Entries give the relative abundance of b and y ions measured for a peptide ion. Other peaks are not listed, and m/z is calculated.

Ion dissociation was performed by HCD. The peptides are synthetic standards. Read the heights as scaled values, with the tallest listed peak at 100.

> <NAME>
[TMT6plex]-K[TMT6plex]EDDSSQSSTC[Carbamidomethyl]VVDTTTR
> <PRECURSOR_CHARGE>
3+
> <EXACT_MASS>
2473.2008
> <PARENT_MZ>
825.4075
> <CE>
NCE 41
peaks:
m/z 175.1190 intensidad 31 "y1"
m/z 276.1666 intensidad 8 "y2"
m/z 294.2177 intensidad 4 "b1 2+"
m/z 358.7390 intensidad 10 "b2 2+"
m/z 377.2143 intensidad 8 "y3"
m/z 416.2525 intensidad 56 "b3 2+"
m/z 473.7659 intensidad 98 "b4 2+"
m/z 478.2620 intensidad 100 "y4"
m/z 517.2819 intensidad 15 "b5 2+"
m/z 560.7980 intensidad 22 "b6 2+"
m/z 587.4281 intensidad 6 "b1"
m/z 593.2889 intensidad 21 "y5"
m/z 624.8273 intensidad 39 "b7 2+"
m/z 668.3433 intensidad 17 "b8 2+"
m/z 692.3574 intensidad 26 "y6"
m/z 711.8593 intensidad 8 "b9 2+"
m/z 716.4707 intensidad 2 "b2"
m/z 762.3831 intensidad 5 "b10 2+"
m/z 791.4258 intensidad 23 "y7"
m/z 831.4976 intensidad 6 "b3"
m/z 842.3984 intensidad 8 "b11 2+"
m/z 946.5246 intensidad 11 "b4"
m/z 951.4564 intensidad 15 "y8"
m/z 998.9803 intensidad 3 "b14 2+"
m/z 1033.5566 intensidad 3 "b5"
m/z 1052.5040 intensidad 10 "y9"
m/z 1120.5886 intensidad 3 "b6"
m/z 1139.5361 intensidad 10 "y10"
m/z 1226.5681 intensidad 9 "y11"
m/z 1248.6472 intensidad 2 "b7"
m/z 1528.6908 intensidad 3 "y14"
m/z 1643.7178 intensidad 2 "y15"

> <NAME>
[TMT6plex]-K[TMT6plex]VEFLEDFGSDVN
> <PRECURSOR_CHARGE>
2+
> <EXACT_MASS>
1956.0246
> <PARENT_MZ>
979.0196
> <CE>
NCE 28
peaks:
m/z 133.0608 intensidad 2 "y1"
m/z 232.1292 intensidad 3 "y2"
m/z 491.2096 intensidad 1 "y5"
m/z 587.4281 intensidad 3 "b1"
m/z 602.8707 intensidad 6 "b6 2+"
m/z 638.2780 intensidad 4 "y6"
m/z 660.3842 intensidad 34 "b7 2+"
m/z 686.4965 intensidad 2 "b2"
m/z 733.9184 intensidad 12 "b8 2+"
m/z 753.3050 intensidad 1 "y7"
m/z 762.4291 intensidad 10 "b9 2+"
m/z 805.9451 intensidad 10 "b10 2+"
m/z 815.5391 intensidad 4 "b3"
m/z 863.4586 intensidad 100 "b11 2+"
m/z 912.9929 intensidad 58 "b12 2+"
m/z 962.6075 intensidad 2 "b4"
m/z 1075.6915 intensidad 3 "b5"
m/z 1204.7341 intensidad 3 "b6"
m/z 1319.7611 intensidad 5 "b7"
m/z 1466.8296 intensidad 2 "b8"

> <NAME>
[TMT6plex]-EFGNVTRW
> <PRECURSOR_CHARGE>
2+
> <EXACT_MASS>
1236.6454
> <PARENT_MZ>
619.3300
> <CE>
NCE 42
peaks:
m/z 205.0972 intensidad 14 "y1"
m/z 359.2128 intensidad 32 "b1"
m/z 361.1983 intensidad 4 "y2"
m/z 462.2459 intensidad 3 "y3"
m/z 506.2812 intensidad 13 "b2"
m/z 517.2850 intensidad 5 "b7 2+"
m/z 561.3143 intensidad 3 "y4"
m/z 563.3027 intensidad 26 "b3"
m/z 675.3573 intensidad 4 "y5"
m/z 677.3456 intensidad 100 "b4"
m/z 732.3787 intensidad 8 "y6"
m/z 776.4140 intensidad 24 "b5"
m/z 877.4617 intensidad 12 "b6"
m/z 879.4471 intensidad 26 "y7"

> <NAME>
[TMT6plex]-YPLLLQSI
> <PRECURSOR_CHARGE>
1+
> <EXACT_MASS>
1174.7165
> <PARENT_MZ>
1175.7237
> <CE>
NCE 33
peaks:
m/z 132.1019 intensidad 1 "y1"
m/z 347.1925 intensidad 4 "y3"
m/z 393.2336 intensidad 100 "b1"
m/z 460.2766 intensidad 3 "y4"
m/z 490.2863 intensidad 17 "b2"
m/z 603.3704 intensidad 64 "b3"
m/z 716.4544 intensidad 93 "b4"
m/z 783.4974 intensidad 20 "y7"
m/z 829.5385 intensidad 48 "b5"
m/z 957.5970 intensidad 31 "b6"
m/z 1044.6292 intensidad 8 "b7"

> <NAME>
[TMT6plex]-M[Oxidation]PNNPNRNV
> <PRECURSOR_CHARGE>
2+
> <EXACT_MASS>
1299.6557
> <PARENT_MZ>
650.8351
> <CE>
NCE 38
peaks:
m/z 232.1292 intensidad 6 "y2"
m/z 377.2056 intensidad 50 "b1"
m/z 388.2303 intensidad 5 "y3"
m/z 535.2742 intensidad 7 "b7 2+"
m/z 588.3013 intensidad 6 "b3"
m/z 599.3260 intensidad 25 "y5"
m/z 702.3442 intensidad 20 "b4"
m/z 713.3689 intensidad 5 "y6"
m/z 827.4119 intensidad 8 "y7"
m/z 924.4646 intensidad 100 "y8"

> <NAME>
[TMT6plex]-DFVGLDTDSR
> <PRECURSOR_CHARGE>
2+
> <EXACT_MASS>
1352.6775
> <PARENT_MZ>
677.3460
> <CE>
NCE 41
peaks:
m/z 175.1190 intensidad 13 "y1"
m/z 262.1510 intensidad 100 "y2"
m/z 345.1971 intensidad 29 "b1"
m/z 377.1779 intensidad 2 "y3"
m/z 478.2256 intensidad 16 "y4"
m/z 492.2656 intensidad 23 "b2"
m/z 591.3340 intensidad 14 "b3"
m/z 593.2526 intensidad 2 "y5"
m/z 648.3555 intensidad 20 "b4"
m/z 761.4395 intensidad 6 "b5"
m/z 763.3581 intensidad 5 "y7"
m/z 862.4265 intensidad 3 "y8"
m/z 876.4664 intensidad 13 "b6"
m/z 1009.4949 intensidad 10 "y9"
m/z 1092.5410 intensidad 7 "b8"
m/z 1179.5731 intensidad 1 "b9"

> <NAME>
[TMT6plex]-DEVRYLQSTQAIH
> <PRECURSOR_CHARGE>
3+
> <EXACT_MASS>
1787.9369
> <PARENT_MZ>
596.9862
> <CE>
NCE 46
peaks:
m/z 156.0768 intensidad 100 "y1"
m/z 269.1608 intensidad 4 "y2"
m/z 345.1971 intensidad 10 "b1"
m/z 365.2083 intensidad 6 "b4 2+"
m/z 446.7399 intensidad 3 "b5 2+"
m/z 474.2397 intensidad 10 "b2"
m/z 503.2820 intensidad 5 "b6 2+"
m/z 567.3113 intensidad 7 "b7 2+"
m/z 573.3082 intensidad 4 "b3"
m/z 610.8273 intensidad 6 "b8 2+"
m/z 661.3511 intensidad 8 "b9 2+"
m/z 725.3804 intensidad 11 "b10 2+"
m/z 1321.6949 intensidad 1 "b9"
m/z 1449.7535 intensidad 1 "b10"

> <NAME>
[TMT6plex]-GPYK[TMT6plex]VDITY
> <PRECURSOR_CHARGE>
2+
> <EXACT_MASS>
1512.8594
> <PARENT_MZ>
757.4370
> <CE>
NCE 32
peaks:
m/z 283.1288 intensidad 2 "y2"
m/z 287.1917 intensidad 4 "b1"
m/z 452.7865 intensidad 4 "b4 2+"
m/z 502.3207 intensidad 5 "b5 2+"
m/z 547.3077 intensidad 1 "b3"
m/z 559.8342 intensidad 100 "b6 2+"
m/z 616.3762 intensidad 20 "b7 2+"
m/z 666.9000 intensidad 20 "b8 2+"
m/z 967.5662 intensidad 2 "y6"
m/z 1118.6610 intensidad 2 "b6"
m/z 1227.6823 intensidad 4 "y8"